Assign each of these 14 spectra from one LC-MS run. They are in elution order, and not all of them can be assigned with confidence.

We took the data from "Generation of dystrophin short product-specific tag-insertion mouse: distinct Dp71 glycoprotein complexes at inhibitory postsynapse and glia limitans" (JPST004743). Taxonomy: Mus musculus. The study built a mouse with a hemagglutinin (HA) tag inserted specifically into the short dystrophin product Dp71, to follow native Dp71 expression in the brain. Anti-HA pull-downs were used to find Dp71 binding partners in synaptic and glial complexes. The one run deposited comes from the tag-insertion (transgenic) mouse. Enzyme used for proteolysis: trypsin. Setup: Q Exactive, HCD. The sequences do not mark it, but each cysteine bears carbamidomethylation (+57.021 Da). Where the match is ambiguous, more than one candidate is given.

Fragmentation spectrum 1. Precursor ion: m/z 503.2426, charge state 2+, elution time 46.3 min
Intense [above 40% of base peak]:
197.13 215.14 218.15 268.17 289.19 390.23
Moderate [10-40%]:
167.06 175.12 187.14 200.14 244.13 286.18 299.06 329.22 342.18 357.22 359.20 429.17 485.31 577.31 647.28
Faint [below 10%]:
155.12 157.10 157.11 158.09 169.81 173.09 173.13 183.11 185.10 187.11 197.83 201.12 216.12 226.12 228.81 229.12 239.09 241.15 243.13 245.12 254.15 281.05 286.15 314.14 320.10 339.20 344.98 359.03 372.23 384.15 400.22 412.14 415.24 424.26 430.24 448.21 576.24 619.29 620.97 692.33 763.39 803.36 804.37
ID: (fo)-REDFAPSR
How sure: 0.65
Peak annotations:
175.12  y_1
359.20  y_3
430.24  y_4
577.31  y_5
692.33  y_6
185.10  b_1
314.14  b_2
429.17  b_3
576.24  b_4
647.28  b_5
158.09  y_1-NH3
245.12  y_2-NH3
342.18  y_3-NH3
803.36  y_7-H2O
412.14  b_3-NH3
157.11  a_1
286.15  a_2
619.29  a_5

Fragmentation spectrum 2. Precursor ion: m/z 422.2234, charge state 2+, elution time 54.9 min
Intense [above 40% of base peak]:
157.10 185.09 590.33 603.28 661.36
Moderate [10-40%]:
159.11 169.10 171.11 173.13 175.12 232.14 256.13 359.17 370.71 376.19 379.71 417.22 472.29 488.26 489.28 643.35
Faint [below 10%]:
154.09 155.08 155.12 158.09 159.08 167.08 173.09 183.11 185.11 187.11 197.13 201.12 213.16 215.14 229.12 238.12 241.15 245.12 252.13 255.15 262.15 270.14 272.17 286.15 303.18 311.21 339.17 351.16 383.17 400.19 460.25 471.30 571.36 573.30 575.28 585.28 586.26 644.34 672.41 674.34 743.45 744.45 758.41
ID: (fo)-VIDANQR
How sure: 0.80
Peak annotations:
175.12  y_1
303.18  y_2
417.22  y_3
488.26  y_4
603.28  y_5
241.15  b_2
158.09  y_1-NH3
286.15  y_2-NH3
400.19  y_3-NH3
585.28  y_5-H2O
586.26  y_5-NH3
213.16  a_2

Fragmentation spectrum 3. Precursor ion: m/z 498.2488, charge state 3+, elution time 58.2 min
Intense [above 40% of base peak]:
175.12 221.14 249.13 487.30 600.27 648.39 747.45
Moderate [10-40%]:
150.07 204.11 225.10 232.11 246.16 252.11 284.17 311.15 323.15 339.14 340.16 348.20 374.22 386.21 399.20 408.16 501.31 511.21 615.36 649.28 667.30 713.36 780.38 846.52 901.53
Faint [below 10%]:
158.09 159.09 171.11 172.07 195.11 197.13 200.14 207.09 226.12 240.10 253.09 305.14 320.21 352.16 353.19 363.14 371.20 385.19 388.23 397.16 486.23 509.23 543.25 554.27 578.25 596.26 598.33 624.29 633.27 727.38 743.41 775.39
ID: ANHWSAIIGGSHS(fo)K
How sure: 0.55
Also possible: ANHWSAIIGGS(fo)HSK, 0.30
Peak annotations for the first candidate:
399.20  y_3
486.23  y_4
543.25  y_5
600.27  y_6
713.36  y_7
323.15  b_3
509.23  b_4
596.26  b_5
667.30  b_6
780.38  b_7
305.14  b_3-H2O
578.25  b_5-H2O
649.28  b_6-H2O
158.09  a_2
339.14  int. GGSH
159.09  immonium W

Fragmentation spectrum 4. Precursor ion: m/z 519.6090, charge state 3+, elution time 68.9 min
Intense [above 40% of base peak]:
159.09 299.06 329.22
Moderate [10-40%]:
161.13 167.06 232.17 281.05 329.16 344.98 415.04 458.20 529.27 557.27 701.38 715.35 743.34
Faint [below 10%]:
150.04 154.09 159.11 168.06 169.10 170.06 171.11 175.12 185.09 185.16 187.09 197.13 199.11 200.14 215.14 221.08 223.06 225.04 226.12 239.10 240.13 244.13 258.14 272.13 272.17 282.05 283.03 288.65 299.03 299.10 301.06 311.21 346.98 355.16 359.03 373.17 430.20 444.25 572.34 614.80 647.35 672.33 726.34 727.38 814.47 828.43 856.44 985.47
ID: unassigned

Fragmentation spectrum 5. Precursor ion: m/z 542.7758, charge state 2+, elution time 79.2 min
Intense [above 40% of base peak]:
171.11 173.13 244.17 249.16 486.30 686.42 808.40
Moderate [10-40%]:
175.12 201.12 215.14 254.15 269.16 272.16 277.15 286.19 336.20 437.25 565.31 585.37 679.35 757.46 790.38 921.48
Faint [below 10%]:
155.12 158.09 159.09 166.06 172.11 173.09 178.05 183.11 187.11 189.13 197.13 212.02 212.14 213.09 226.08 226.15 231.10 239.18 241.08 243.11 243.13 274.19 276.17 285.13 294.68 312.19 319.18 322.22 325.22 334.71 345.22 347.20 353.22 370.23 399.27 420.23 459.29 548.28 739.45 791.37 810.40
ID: YLENQTFR(me)
How sure: 0.85
Error: +2.0 ppm; Share of listed intensity explained: 36%; Bonds covered: 7 of 7; Protein match: Kinesin-like protein KIF2A (Kif2a, P28740)
Peak annotations:
189.13  y_1
336.20  y_2
437.25  y_3
565.31  y_4
679.35  y_5
808.40  y_6
921.48  y_7
277.15  b_2
172.11  y_1-NH3
319.18  y_2-NH3
420.23  y_3-NH3
548.28  y_4-NH3
790.38  y_6-H2O
791.37  y_6-NH3
249.16  a_2

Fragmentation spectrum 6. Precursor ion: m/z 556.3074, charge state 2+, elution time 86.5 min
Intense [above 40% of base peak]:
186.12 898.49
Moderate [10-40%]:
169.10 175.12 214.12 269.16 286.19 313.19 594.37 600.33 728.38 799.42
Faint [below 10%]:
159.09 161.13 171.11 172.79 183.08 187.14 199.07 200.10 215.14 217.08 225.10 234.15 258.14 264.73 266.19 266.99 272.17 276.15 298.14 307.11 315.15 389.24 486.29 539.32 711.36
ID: NVVAQWQPR(me)
How sure: 0.85
Error: +6.1 ppm; Share of listed intensity explained: 72%; Bonds covered: 5 of 8; Protein match: Tuftelin-interacting protein 11 (Tfip11, Q9ERA6)
Peak annotations:
286.19  y_2
600.33  y_4
728.38  y_5
799.42  y_6
898.49  y_7
214.12  b_2
313.19  b_3
269.16  y_2-NH3
711.36  y_5-NH3
186.12  a_2
171.11  int. VA
200.10  int. AQ
315.15  int. QW
159.09  immonium W

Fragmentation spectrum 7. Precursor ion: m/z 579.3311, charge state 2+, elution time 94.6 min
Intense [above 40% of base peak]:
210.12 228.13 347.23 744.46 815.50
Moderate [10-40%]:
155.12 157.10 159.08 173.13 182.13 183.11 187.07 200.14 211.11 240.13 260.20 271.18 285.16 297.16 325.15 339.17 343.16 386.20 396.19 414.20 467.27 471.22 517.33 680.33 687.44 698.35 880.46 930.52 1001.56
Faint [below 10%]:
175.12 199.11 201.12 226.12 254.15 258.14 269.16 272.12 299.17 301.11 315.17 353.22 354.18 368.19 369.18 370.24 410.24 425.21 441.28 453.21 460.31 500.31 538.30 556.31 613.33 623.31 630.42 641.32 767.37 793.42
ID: (fo)-KADAGGLGISIK
How sure: 0.90
Error: +2.1 ppm; Share of listed intensity explained: 79%; Bonds covered: 10 of 11; Protein match: Alpha-1-syntrophin (Snta1, Q61234)
Peak annotations:
260.20  y_2
347.23  y_3
460.31  y_4
517.33  y_5
630.42  y_6
687.44  y_7
744.46  y_8
815.50  y_9
930.52  y_10
1001.56  y_11
157.10  b_1
228.13  b_2
343.16  b_3
414.20  b_4
471.22  b_5
641.32  b_7
698.35  b_8
500.31  y_5-NH3
210.12  b_2-H2O
211.11  b_2-NH3
325.15  b_3-H2O
396.19  b_4-H2O
453.21  b_5-H2O
623.31  b_7-H2O
680.33  b_8-H2O
793.42  b_9-H2O
880.46  b_10-H2O
200.14  a_2
315.17  a_3
386.20  a_4
613.33  a_7
159.08  int. AD-CO
173.13  int. IS-CO
183.11  int. IS-H2O
187.07  int. AD
201.12  int. IS
240.13  int. GIS-H2O
258.14  int. GIS
285.16  int. GGLG
299.17  int. AGGL
301.11  int. DAGG

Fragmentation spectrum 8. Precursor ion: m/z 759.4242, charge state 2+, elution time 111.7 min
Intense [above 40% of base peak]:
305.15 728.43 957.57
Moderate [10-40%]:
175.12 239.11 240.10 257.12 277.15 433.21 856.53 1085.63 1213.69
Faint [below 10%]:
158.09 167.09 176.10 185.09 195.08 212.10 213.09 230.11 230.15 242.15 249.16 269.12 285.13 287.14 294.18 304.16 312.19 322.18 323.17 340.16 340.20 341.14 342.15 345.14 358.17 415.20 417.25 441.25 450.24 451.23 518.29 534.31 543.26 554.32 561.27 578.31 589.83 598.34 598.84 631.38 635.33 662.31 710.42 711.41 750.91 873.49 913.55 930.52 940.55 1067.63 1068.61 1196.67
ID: (fo)-YIQQTKPLTLER
How sure: 0.85
Error: +5.9 ppm; Share of listed intensity explained: 81%; Bonds covered: 10 of 11; Protein match: Cleavage and polyadenylation specificity factor subunit 5 (Nudt21, Q9CQF3)
Peak annotations:
175.12  y_1
304.16  y_2
417.25  y_3
518.29  y_4
631.38  y_5
728.43  y_6
856.53  y_7
957.57  y_8
1085.63  y_9
1213.69  y_10
305.15  b_2
433.21  b_3
561.27  b_4
662.31  b_5
158.09  y_1-NH3
710.42  y_6-H2O
711.41  y_6-NH3
940.55  y_8-NH3
1067.63  y_9-H2O
1068.61  y_9-NH3
534.31  y_9-H2O 2+
598.34  y_10-H2O 2+
287.14  b_2-H2O
415.20  b_3-H2O
543.26  b_4-H2O
1196.67  b_10-H2O
598.84  b_10-H2O 2+
277.15  a_2
750.91  p-NH3 2+
212.10  int. QT-H2O
230.11  int. QT
230.15  int. TK
242.15  int. IQ
257.12  int. QQ
294.18  int. PLT-H2O
312.19  int. PLT
340.16  int. QQT-H2O
358.17  int. QQT
554.32  int. PLTLE

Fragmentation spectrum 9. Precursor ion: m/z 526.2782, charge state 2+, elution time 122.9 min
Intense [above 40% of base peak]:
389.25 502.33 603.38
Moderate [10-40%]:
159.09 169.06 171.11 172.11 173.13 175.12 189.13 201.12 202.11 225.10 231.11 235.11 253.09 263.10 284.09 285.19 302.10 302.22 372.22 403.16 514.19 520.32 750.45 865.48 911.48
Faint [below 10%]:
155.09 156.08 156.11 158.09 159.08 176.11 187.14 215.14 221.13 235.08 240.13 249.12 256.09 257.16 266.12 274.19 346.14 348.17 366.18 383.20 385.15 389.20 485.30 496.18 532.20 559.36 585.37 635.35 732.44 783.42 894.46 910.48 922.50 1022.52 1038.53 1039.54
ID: EGDFTLSLR(me)
How sure: 0.85
Error: +6.9 ppm; Share of listed intensity explained: 66%; Bonds covered: 8 of 8
Peak annotations:
189.13  y_1
302.22  y_2
389.25  y_3
502.33  y_4
603.38  y_5
750.45  y_6
865.48  y_7
922.50  y_8
302.10  b_3
172.11  y_1-NH3
285.19  y_2-NH3
372.22  y_3-NH3
585.37  y_5-H2O
732.44  y_6-H2O
169.06  b_2-H2O
284.09  b_3-H2O
532.20  b_5-H2O
159.08  a_2
173.13  int. LS-CO
187.14  int. TL-CO
201.12  int. LS
215.14  int. TL
221.13  int. FT-CO
231.11  int. FT-H2O
235.11  int. DF-CO
249.12  int. FT
263.10  int. DF

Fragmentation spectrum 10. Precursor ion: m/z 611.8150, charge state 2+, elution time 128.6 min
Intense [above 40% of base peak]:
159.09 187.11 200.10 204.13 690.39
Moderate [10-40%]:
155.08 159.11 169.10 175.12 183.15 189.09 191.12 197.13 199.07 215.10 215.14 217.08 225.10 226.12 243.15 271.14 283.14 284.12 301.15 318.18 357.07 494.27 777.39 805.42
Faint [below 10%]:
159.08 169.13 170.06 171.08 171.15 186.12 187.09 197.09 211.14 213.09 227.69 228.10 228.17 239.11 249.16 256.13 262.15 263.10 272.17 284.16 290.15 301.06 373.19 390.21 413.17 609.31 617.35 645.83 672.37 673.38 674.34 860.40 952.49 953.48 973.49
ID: no reliable match

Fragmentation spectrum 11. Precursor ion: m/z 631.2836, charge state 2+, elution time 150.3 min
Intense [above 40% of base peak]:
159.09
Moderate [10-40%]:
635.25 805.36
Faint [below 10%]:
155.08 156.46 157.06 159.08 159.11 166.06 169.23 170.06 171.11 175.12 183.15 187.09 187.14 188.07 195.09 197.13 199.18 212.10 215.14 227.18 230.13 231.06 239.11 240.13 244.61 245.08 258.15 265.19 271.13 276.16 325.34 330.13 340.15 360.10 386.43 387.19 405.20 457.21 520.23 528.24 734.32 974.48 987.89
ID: (fo)-LEWAVDDEEK
How sure: 0.90
Error: +1.3 ppm; Share of listed intensity explained: 69%; Bonds covered: 7 of 9; Protein match: PH and SEC7 domain-containing protein 3 (Psd3, Q2PFD7)
Peak annotations:
276.16  y_2
405.20  y_3
520.23  y_4
635.25  y_5
734.32  y_6
805.36  y_7
271.13  b_2
457.21  b_3
528.24  b_4
258.15  y_2-H2O
387.19  y_3-H2O
171.11  int. AV
231.06  int. DD
245.08  int. DE
330.13  int. VDD
360.10  int. DDE
159.09  immonium W

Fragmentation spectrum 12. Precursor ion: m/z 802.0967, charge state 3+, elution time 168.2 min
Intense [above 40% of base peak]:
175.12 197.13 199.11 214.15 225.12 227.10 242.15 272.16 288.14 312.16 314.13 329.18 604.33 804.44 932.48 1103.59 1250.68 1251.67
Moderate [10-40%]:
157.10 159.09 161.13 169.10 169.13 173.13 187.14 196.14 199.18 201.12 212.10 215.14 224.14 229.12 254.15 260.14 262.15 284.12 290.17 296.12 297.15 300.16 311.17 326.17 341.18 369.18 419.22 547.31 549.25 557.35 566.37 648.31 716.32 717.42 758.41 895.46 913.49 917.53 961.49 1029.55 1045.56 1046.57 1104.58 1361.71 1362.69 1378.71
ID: QLSPESLGTLQFGELSLGKEE(me)K
How sure: 0.55
Also possible: QLSPESLGTLQFGELSLGKEEK(me), 0.35
Protein match: Microtubule-associated protein 1A (Map1a, Q9QYR6)
Peak annotations for the first candidate:
290.17  y_2
419.22  y_3
547.31  y_4
604.33  y_5
717.42  y_6
804.44  y_7
917.53  y_8
1046.57  y_9
1103.59  y_10
1378.71  y_12
242.15  b_2
329.18  b_3
272.16  y_2-H2O
1029.55  y_9-NH3
224.14  b_2-H2O
225.12  b_2-NH3
311.17  b_3-H2O
312.16  b_3-NH3
895.46  b_9-H2O
214.15  a_2
173.13  int. LS-CO
187.14  int. TL-CO
197.13  int. TL-H2O
199.11  int. PE-CO
201.12  int. LS
215.14  int. TL
227.10  int. PE
296.12  int. SPE-H2O
300.16  int. GEL
314.13  int. SPE

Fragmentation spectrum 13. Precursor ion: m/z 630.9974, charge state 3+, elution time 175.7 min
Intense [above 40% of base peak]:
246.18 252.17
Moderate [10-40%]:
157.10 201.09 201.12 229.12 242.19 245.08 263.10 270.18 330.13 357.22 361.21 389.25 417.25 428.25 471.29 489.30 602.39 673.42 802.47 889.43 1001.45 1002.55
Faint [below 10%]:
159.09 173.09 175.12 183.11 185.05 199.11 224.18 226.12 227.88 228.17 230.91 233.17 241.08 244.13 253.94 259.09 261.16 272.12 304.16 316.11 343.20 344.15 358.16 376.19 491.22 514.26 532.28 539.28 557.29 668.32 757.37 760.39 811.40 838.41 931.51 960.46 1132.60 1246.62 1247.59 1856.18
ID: (fo)-KIFDIDEAEEAIKDVK
How sure: 0.90
Error: +4.3 ppm; Share of listed intensity explained: 87%; Bonds covered: 14 of 15; Protein match: Eukaryotic translation initiation factor 2 subunit 2 (Eif2s2, Q99L45)
Peak annotations:
246.18  y_2
361.21  y_3
489.30  y_4
602.39  y_5
673.42  y_6
802.47  y_7
931.51  y_8
1002.55  y_9
1246.62  y_11
811.40  y_14 2+
157.10  b_1
270.18  b_2
417.25  b_3
532.28  b_4
760.39  b_6
889.43  b_7
960.46  b_8
228.17  y_2-H2O
343.20  y_3-H2O
471.29  y_4-H2O
557.29  y_10-H2O 2+
252.17  b_2-H2O
514.26  b_4-H2O
757.37  b_13-NH3 2+
242.19  a_2
389.25  a_3
173.09  int. EA-CO
201.09  int. EA
201.12  int. DI-CO
229.12  int. DI
233.17  int. IF-CO
241.08  int. EE-H2O
244.13  int. KD
245.08  int. DE
259.09  int. EE
261.16  int. IF
263.10  int. FD
316.11  int. DEA
330.13  int. EAE
344.15  int. DID
357.22  int. IKD
358.16  int. IDE
376.19  int. IFD
428.25  int. AIKD
491.22  int. FDID

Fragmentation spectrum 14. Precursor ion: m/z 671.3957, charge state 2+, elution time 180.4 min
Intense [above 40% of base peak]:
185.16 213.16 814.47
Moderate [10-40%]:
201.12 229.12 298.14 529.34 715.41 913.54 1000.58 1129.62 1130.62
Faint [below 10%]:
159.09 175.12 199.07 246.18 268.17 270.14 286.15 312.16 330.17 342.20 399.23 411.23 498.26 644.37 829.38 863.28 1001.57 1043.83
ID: VLESVVADLLNR(me)
How sure: 0.60
Also possible: VLESVVAD(me)LLNR, 0.10
Peak annotations for the first candidate:
529.34  y_4
644.37  y_5
715.41  y_6
814.47  y_7
913.54  y_8
1000.58  y_9
1129.62  y_10
213.16  b_2
342.20  b_3
286.15  y_2-NH3
411.23  b_4-H2O
185.16  a_2
201.12  int. DL-CO
229.12  int. DL
1130.62  y_10 13C